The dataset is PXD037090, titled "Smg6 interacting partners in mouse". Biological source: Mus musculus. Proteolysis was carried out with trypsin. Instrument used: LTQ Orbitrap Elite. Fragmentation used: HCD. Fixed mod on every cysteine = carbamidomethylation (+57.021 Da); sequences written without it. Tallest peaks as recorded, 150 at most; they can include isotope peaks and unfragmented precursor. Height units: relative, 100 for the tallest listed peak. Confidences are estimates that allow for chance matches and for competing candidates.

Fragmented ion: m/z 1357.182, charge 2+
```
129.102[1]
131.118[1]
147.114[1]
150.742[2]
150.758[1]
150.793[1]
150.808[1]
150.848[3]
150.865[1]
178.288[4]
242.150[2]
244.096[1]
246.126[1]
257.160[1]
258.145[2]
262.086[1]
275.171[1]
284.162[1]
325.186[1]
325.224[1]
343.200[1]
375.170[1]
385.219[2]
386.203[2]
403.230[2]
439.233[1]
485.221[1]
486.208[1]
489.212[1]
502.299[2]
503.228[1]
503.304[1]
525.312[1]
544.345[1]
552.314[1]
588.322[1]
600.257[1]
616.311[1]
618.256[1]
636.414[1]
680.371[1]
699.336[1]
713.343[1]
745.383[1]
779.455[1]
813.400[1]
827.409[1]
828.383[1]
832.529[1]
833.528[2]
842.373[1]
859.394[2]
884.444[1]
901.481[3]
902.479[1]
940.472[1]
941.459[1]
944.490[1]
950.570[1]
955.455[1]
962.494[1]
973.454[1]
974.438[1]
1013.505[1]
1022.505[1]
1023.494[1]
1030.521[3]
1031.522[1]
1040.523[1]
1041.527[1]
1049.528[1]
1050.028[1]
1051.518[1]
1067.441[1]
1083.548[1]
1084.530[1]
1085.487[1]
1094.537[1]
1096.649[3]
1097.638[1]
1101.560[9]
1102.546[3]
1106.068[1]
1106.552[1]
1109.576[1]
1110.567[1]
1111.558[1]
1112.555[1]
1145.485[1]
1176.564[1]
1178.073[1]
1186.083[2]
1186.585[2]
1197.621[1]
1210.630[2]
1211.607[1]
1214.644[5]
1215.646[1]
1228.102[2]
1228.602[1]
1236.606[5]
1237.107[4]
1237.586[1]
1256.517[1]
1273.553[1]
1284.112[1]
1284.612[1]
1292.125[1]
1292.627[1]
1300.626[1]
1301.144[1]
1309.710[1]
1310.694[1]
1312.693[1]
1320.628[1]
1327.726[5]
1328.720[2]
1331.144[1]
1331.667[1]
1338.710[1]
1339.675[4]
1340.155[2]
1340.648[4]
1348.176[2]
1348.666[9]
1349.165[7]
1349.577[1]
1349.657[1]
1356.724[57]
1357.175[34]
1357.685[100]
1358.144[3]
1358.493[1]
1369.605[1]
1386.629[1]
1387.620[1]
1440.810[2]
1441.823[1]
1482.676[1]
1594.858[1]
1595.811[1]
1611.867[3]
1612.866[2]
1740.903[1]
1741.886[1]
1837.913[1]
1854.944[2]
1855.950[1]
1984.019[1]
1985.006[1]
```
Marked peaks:
y1 147.114
y2 275.171
y3 403.230
y4 502.299
y6 745.383
y7 901.481
y8 1030.521
y9 1101.560
y10 1214.644
y11 1327.726
y12 1440.810
y14 1611.867
y15 1740.903
y16 1854.944
y17 1984.019
y18++ 1049.528
y19++ 1106.068
y20++ 1186.083
y21++ 1236.606
y22++ 1300.626
b2 242.150
b3 343.200
b4 503.228
b5 616.311
b7 859.394
b8 973.454
b11 1273.553
b12 1386.629
b19++ 1106.552
b22++ 1284.112
y1-H2O 129.102
y2-H2O 257.160
y2-NH3 258.145
y3-H2O 385.219
y3-NH3 386.203
y7-NH3 884.444
y8-NH3 1013.505
y9-H2O 1083.548
y9-NH3 1084.530
y10-NH3 1197.621
y11-H2O 1309.710
y11-NH3 1310.694
y14-NH3 1594.858
y16-NH3 1837.913
y18-H2O++ 1040.523
y21-NH3++ 1228.102
y22-NH3++ 1292.125
b3-H2O 325.186
b4-H2O 485.221
b4-NH3 486.208
b7-NH3 842.373
b11-NH3 1256.517
b12-NH3 1369.605
b13-NH3 1482.676
precursor-H2O++ 1348.176
precursor-NH3++ 1348.666
precursor++ 1357.175
internal-TC 262.086
internal-TCL 375.170
internal-TCLN 489.212
y4 M+1 503.304
y7 M+1 902.479
y8 M+1 1031.522
y18++ M+1 1050.028
y20++ M+1 1186.585
y10 M+1 1215.646
y21-NH3++ M+1 1228.602
y21++ M+1 1237.107
b22++ M+1 1284.612
y22-NH3++ M+1 1292.627
y11 M+1 1328.720
precursor-NH3++ M+1 1349.165
precursor-NH3++ M+2 1349.657
precursor++ M+1 1357.685
y12 M+1 1441.823
y14 M+1 1612.866
y16 M+1 1855.950
y17 M+1 1985.006
Candidate peptides: {"IQTCLNENEGNILIAERNEVQQK": "99%"}
Modified residues: only the fixed ones
Matched intensity: 67%
Cleavages seen: 20 of 22
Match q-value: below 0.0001
From protein: Serine/threonine-protein kinase 31 (Stk31, Q99MW1)
Location: 425-447
Organism: Mus musculus
Order taken from the database: G10-N11, N18-E19